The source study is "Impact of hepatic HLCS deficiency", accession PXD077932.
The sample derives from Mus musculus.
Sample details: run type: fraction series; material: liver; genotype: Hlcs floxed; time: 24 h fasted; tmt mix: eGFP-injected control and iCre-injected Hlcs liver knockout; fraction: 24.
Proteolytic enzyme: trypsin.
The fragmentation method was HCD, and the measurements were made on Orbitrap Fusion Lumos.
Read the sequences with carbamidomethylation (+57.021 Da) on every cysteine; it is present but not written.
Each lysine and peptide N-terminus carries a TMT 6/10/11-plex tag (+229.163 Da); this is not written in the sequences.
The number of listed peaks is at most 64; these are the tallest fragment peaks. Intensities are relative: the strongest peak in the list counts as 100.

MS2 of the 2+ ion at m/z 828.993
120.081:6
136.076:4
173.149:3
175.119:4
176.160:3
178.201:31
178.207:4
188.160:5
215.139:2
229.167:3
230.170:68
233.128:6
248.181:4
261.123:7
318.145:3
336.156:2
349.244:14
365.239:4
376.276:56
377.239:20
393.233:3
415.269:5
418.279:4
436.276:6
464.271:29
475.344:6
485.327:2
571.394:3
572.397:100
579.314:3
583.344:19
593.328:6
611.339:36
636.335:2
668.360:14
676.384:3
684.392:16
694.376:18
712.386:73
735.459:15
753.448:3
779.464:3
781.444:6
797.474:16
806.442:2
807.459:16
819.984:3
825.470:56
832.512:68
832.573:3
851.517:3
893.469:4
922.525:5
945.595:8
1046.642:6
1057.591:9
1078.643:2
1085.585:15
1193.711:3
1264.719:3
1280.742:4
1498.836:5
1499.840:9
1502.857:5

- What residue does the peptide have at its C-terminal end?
  K, that is, lysine.

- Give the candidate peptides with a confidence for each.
  FSFTLPYPVK (secure, 99%)

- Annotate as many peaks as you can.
  376.276: y1, 475.344: y2, 572.397: y3, 735.459: y4, 832.512: y5, 945.595: y6, 1046.642: y7, 1193.711: y8, 1280.742: y9, 377.239: b1, 464.271: b2, 611.339: b3, 712.386: b4, 825.470: b5, 922.525: b6, 1085.585: b7, 593.328: b3-H2O, 694.376: b4-H2O, 807.459: b5-H2O, 349.244: a1, 436.276: a2, 583.344: a3, 684.392: a4, 797.474: a5, 1057.591: a7, 819.984: precursor-H2O²⁺, 215.139: int TL, 233.128: int PY-CO, 261.123: int PY, 318.145: int SFT-H2O, 336.156: int SFT, 120.081: F immonium, 136.076: Y immonium, 230.170: cleaved tag

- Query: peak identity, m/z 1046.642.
  The peak at m/z 1046.642 is y7: the last 7 residues (TLPYPVK), charge 1+.

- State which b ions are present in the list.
  b1, b2, b3, b4, b5, b6 and b7.

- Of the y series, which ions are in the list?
  y1, y2, y3, y4, y5, y6, y7, y8 and y9.